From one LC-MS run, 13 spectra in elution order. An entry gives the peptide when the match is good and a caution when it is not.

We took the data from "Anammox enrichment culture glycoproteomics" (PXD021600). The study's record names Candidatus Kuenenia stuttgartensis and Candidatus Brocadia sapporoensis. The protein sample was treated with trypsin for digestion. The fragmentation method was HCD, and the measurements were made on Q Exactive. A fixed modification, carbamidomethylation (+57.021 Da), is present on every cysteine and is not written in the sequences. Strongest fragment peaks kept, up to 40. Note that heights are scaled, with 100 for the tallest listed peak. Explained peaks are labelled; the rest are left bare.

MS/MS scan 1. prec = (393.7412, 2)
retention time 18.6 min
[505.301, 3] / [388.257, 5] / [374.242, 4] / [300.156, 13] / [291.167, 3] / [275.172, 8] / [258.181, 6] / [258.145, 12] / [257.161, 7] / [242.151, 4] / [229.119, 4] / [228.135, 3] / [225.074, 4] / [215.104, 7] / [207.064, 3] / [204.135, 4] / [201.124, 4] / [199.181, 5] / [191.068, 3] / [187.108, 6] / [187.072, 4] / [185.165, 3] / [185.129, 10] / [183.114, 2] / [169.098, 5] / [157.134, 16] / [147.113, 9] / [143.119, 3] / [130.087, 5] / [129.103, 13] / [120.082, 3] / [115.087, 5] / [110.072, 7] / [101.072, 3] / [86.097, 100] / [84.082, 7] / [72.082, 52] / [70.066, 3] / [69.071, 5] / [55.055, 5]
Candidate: not identified

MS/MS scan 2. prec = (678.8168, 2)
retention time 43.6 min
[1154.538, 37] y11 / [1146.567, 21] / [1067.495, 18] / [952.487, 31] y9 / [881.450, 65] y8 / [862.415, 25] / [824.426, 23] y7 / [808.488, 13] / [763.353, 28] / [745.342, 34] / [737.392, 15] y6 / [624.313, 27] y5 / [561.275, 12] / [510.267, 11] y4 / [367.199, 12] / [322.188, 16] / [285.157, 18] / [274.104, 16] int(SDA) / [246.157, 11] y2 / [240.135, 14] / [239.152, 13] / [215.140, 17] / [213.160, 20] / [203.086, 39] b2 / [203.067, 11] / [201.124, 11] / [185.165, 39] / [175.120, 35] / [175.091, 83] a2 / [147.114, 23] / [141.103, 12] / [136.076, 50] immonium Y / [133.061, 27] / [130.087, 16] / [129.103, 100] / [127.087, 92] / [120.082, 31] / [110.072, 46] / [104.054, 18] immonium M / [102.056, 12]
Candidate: AMSDAGSLNTYGR(+14.02)
Probability: 65%

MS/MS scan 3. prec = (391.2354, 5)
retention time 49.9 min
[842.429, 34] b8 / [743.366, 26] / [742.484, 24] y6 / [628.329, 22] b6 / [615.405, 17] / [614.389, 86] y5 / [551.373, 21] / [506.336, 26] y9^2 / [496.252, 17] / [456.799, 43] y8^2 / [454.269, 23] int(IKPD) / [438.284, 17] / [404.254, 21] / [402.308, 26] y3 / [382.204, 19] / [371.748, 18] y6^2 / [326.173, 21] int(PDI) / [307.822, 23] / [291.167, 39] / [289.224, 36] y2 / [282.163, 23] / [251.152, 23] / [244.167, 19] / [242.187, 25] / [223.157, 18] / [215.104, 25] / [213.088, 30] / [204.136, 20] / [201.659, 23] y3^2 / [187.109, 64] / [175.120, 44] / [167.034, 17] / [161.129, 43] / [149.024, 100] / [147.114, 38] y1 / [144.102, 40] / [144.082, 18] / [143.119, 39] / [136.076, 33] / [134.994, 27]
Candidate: VKVGDEVDVVGIKPDIK(+14.02)K
Probability: 45%
Not ruled out: VKVGDEVDVVGIKPDIKK(+14.02) (prob. 40%)

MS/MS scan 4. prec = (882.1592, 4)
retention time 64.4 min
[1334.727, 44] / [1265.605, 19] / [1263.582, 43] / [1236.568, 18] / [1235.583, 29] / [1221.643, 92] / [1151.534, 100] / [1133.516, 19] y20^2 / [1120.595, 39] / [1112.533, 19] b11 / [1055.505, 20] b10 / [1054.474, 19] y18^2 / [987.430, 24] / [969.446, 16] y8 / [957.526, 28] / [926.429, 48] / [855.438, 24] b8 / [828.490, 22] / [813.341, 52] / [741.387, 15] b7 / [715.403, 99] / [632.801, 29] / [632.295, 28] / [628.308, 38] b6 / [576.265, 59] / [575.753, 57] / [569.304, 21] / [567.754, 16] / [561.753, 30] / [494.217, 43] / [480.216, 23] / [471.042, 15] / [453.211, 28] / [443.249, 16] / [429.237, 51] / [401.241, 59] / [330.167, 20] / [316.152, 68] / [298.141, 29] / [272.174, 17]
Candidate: GRAVEDLNAEGFGTLTSQDHQDVDGCSKFENK selected as M+1
Probability: 90%

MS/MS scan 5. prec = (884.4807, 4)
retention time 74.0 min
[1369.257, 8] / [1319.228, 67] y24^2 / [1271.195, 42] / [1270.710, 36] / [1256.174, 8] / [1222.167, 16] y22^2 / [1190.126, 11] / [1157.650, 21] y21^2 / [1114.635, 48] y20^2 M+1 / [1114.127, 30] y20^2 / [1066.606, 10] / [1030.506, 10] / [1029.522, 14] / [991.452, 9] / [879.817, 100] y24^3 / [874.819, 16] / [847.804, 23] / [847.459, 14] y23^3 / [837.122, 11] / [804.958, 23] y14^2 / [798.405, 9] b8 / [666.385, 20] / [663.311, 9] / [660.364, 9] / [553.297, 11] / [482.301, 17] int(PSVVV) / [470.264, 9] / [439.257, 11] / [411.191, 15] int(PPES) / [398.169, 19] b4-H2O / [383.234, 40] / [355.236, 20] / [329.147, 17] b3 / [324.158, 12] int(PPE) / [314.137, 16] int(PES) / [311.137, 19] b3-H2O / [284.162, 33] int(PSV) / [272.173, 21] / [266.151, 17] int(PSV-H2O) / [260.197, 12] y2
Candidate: EAQSPSVVVPPESPPVVPETRPLRPESPSVELK selected as M+1
Probability: 90%

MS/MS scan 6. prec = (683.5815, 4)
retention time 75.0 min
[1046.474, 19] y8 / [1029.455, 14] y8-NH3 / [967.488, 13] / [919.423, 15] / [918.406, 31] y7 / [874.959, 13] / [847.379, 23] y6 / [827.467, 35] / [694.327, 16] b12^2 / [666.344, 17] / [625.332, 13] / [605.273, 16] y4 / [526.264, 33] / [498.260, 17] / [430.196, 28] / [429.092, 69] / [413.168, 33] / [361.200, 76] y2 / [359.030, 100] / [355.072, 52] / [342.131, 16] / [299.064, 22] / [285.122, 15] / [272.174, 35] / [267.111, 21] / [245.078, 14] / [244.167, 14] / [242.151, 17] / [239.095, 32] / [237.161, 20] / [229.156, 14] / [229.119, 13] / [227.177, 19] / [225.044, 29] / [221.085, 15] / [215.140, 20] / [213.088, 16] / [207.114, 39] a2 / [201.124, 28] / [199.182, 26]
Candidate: SFKDNQKDGYGFIAIQANQEDWR selected as M+1
Probability: 90%

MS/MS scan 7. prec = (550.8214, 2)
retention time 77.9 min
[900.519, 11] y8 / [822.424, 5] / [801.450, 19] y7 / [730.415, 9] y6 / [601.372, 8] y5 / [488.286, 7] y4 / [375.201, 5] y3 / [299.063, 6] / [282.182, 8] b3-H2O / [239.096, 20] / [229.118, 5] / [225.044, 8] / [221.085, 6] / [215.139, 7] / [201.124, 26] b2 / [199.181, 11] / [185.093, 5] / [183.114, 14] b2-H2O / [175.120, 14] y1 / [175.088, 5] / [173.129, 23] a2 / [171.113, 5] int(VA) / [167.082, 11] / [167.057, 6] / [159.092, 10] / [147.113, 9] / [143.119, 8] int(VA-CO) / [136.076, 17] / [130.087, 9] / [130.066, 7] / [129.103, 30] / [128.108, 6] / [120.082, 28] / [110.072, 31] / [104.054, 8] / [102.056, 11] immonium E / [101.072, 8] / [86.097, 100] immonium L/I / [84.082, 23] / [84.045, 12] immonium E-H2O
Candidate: VTVAEILGE(+14.02)R
Probability: 85%

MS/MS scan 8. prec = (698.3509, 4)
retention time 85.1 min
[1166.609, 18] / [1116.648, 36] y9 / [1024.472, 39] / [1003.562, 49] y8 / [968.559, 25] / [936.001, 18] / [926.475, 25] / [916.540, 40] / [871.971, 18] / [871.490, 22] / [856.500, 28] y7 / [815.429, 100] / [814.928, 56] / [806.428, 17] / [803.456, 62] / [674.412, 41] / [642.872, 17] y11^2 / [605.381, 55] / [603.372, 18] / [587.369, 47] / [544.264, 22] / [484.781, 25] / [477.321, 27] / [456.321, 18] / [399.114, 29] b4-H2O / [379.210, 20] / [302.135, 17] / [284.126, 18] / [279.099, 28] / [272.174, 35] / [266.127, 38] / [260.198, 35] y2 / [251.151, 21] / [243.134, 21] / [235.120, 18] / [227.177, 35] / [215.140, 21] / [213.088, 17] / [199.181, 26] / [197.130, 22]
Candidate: EGDDYAIRVEDAGNPALFDEVRPIK selected as M+1
Probability: 40%
Not ruled out: EGDDYAIRVEDAGN(+0.98)PALFDEVRPIK (prob. 20%)

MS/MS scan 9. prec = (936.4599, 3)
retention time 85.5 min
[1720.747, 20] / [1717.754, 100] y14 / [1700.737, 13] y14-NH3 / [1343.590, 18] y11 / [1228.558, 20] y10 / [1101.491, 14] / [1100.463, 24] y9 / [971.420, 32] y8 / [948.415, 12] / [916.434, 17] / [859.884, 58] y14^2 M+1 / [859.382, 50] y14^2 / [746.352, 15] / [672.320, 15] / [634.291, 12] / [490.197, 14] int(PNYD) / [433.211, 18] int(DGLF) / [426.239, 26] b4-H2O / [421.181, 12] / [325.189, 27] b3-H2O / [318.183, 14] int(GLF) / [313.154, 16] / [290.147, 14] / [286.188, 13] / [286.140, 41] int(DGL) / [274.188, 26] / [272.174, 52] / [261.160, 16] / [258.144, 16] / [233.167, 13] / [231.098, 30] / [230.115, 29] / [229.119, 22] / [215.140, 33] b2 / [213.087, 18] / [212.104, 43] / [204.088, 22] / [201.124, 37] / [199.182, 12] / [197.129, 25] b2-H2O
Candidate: ITQTVDGLFLPNYDKEGNETYTMR selected as M+2
Probability: 90%

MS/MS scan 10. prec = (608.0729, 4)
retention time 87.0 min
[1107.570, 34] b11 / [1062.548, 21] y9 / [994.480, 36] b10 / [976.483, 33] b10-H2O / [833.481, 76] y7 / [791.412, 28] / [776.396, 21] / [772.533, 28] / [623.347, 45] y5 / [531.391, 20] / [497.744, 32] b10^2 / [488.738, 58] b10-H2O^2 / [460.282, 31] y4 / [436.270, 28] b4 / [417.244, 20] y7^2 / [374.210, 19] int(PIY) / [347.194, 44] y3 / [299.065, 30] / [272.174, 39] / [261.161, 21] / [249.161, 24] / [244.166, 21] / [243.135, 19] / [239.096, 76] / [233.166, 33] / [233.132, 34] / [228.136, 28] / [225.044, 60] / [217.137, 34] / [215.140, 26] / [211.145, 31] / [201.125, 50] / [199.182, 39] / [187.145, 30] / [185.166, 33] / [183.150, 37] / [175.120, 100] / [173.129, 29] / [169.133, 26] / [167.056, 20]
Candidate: KGIHPEGGMSIFLNDPIYLGE(+14.02)K
Probability: 35%

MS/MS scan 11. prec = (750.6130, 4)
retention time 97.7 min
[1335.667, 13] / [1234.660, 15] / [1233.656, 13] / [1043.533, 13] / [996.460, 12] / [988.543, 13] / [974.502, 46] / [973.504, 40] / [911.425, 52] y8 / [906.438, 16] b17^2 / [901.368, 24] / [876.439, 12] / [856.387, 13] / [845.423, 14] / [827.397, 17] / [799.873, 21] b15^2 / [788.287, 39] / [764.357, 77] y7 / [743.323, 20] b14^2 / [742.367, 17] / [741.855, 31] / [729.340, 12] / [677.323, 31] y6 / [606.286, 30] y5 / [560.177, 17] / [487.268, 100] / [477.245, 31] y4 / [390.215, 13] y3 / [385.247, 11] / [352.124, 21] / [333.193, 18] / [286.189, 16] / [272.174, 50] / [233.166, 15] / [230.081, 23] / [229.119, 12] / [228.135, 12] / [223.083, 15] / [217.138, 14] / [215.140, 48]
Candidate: AGFDGVEIHMAHGYLVNQFFSAESNTR selected as M+2
Probability: 90%

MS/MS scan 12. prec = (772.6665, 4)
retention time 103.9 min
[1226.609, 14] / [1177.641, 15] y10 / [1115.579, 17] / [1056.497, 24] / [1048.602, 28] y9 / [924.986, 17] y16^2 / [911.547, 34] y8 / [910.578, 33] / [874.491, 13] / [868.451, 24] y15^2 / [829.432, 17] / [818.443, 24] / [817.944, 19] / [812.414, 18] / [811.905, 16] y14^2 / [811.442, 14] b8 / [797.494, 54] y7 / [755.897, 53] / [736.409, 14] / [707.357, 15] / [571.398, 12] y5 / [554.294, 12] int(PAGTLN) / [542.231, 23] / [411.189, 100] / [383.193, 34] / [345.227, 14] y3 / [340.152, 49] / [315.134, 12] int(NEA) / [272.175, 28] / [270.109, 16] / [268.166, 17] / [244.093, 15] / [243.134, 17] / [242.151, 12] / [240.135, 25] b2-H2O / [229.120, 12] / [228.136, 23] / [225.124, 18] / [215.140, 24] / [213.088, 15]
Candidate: EKPAGTLNIQWLINEAMEHNPEIIAVR selected as M+1
Probability: 85%

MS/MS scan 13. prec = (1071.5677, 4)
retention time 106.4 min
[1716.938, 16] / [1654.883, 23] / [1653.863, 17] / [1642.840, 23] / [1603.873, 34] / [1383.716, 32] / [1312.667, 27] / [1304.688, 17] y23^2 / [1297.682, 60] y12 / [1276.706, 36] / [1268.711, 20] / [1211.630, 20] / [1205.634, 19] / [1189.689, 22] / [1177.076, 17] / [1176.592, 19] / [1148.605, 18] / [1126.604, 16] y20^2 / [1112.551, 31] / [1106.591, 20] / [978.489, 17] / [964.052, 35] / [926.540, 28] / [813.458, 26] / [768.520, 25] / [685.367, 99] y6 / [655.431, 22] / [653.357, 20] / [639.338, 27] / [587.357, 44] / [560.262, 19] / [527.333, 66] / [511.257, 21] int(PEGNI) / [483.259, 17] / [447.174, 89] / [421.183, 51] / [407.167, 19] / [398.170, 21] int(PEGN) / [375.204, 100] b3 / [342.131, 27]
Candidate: IFNIPEGNIGVDEFQGLWGWVLENKKPLLSSDPLNDAR selected as M+2
Probability: 40%
Not ruled out: IFNIPEGNIGVDEFQ(+0.98)GLWGWVLENKKPLLSSDPLNDAR selected as M+1 (prob. 10%); IFNIPEGN(+0.98)IGVDEFQGLWGWVLENKKPLLSSDPLNDAR selected as M+1 (prob. 10%)